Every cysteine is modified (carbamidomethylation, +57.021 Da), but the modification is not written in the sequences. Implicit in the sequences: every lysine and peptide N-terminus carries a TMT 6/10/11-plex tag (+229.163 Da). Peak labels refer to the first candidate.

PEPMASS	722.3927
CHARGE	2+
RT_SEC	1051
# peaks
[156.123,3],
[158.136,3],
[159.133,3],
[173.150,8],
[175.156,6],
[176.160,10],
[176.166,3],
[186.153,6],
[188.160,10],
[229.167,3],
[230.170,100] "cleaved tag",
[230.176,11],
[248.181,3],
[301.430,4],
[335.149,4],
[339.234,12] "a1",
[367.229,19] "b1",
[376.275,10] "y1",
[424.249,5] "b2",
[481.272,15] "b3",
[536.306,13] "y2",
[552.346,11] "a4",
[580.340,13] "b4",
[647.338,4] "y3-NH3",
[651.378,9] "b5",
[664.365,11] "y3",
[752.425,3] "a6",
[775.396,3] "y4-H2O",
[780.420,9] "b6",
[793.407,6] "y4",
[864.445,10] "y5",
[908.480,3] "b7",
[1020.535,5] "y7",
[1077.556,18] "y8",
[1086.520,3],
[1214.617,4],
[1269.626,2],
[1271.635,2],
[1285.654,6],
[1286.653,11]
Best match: HGGVAEQCK
Reliability: 0.99
Runners-up: none
Modified residues: only the fixed ones; Chemical formula: C55[13C]8H104N16[15N]2O18S; Matched intensity: 73%; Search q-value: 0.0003; Measured neutral mass: 1442.771 Da

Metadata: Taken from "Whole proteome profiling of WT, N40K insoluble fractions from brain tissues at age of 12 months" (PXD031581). Source organism: Mus musculus. The sample: run type: fraction series; material: hippocampus; time: 12 months of age; extract: RIPA-insoluble fraction (8 M urea, 2% SDS); tmt mix: wild type and N40K transgenic; fraction: 34. Protease: trypsin. Acquired on Q Exactive HF with HCD.